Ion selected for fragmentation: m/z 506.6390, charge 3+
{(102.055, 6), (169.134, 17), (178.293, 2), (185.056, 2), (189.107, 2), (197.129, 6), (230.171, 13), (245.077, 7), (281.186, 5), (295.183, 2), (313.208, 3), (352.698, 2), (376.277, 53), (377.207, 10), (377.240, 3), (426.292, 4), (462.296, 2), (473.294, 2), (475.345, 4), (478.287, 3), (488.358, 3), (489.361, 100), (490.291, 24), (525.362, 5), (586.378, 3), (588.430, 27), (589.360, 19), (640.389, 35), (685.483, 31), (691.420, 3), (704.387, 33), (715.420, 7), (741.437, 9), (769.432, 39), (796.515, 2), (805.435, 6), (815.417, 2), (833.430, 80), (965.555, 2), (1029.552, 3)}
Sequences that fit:
  (tmt)-M(ox)LVDEPVLK(tmt), probability 0.99
Formula: C63[13C]8H122N12[15N]2O19S | Monoisotopic mass: 1516.8940 Da | Protein: Triokinase/FMN cyclase (Tkfc, Q8VC30) | Location: 317-325 | Cleavage: one end was not made by the enzyme | Order not shown by the fragments: none
Peak labels: 102.055 (E immonium), 169.134 (PV-CO internal), 197.129 (PV internal), 230.171 (intact tag), 245.077 (DE internal), 376.277 (y1), 377.207 (b1), 426.292 (b2-CH4SO), 462.296 (a2), 489.361 (y2), 490.291 (b2), 525.362 (b3-CH4SO), 588.430 (y3), 589.360 (b3), 640.389 (b4-CH4SO), 685.483 (y4), 704.387 (b4), 769.432 (b5-CH4SO), 796.515 (y5-H2O), 805.435 (a5), 815.417 (b5-H2O), 833.430 (b5), 965.555 (b7-CH4SO), 1029.552 (b7)

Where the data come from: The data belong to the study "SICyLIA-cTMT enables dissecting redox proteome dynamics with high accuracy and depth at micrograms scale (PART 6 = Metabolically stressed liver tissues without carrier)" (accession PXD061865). Taxonomy: Mus musculus. Liver lysed in SDS buffer with light IAA; reversible oxidations reduced with DTT and alkylated with heavy IAA; TCA precipitation, Lys-C/trypsin digestion, TMT labelling, high-pH reverse-phase fractionation, nano-LC-MS/MS on Orbitrap Fusion Lumos; MaxQuant. Sample details: strain: C57BL/6J background; material: liver; tmt channels: wild type and ob/ob mouse livers. Cleavage enzyme: trypsin. Acquisition instrument: Orbitrap Fusion Lumos. Fragments with a clear isotope pattern were recalculated as singly charged ions.